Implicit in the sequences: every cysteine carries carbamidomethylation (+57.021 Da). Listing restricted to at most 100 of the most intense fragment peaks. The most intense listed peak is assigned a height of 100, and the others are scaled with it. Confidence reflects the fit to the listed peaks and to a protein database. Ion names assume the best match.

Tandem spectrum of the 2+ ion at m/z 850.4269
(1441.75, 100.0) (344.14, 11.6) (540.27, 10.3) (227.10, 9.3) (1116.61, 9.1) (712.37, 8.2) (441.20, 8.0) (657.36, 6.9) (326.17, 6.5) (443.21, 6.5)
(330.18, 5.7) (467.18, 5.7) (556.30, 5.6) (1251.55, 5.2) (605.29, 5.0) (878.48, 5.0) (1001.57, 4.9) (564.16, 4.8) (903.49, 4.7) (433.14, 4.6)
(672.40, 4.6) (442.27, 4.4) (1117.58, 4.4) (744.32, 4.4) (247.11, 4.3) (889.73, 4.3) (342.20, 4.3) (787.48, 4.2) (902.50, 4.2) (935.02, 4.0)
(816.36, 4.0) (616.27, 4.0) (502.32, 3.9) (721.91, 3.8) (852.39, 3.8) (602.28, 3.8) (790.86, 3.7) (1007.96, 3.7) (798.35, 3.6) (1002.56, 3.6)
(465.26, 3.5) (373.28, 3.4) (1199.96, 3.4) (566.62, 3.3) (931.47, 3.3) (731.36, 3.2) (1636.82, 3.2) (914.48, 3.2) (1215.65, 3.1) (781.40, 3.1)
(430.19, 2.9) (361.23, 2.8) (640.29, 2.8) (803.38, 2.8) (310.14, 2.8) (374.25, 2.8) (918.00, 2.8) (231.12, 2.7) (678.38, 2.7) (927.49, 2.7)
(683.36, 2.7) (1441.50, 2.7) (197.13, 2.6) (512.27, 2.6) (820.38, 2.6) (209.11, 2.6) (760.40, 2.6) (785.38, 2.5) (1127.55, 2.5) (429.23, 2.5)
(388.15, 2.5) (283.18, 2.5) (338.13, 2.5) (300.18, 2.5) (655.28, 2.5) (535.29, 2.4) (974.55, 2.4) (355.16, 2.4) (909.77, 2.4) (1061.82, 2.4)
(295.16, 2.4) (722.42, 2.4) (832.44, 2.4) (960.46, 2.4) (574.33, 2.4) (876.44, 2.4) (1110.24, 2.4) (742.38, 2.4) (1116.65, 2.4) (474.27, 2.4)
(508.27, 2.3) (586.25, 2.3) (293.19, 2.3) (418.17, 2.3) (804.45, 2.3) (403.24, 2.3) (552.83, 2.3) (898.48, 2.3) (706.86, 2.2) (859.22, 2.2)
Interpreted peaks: 1441.75 = y12; 344.14 = int(EVD); 540.27 = int(PEVDV); 1116.61 = y9; 712.37 = y12-H2O++; 441.20 = int(PEVD); 326.17 = int(PEV); 443.21 = int(EVDV); 467.18 = b4-H2O; 1001.57 = y8; 787.48 = y6; 902.50 = y7; 502.32 = y4; 798.35 = b7; 373.28 = y3; 1215.65 = y10; 338.13 = b3-H2O
Sequence: EEPEVDVDVWEILK
How sure: 99%
Chemical formula: C77H118N16O27
Calculated monoisotopic mass: 1698.8352 Da
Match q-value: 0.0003
Measured neutral mass: 1698.839 Da
Order not fixed by the main ion series: P3-E4, V9-W10, I12-K14

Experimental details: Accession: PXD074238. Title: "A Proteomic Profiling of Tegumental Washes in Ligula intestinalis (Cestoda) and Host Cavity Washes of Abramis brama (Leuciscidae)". The study characterises the host–parasite interface between Ligula intestinalis plerocercoids and their fish host, the common bream. Proteomes of tegumental washes from the parasite surface and of body cavity washes from infected and uninfected bream were compared, with each sample run in duplicate. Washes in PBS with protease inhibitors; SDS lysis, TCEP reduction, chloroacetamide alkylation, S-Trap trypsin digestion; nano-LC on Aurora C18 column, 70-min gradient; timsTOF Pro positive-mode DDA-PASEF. The sample: extract: PBS wash with protease inhibitors. The digestion used trypsin. What were the spectra measured on? timsTOF Pro.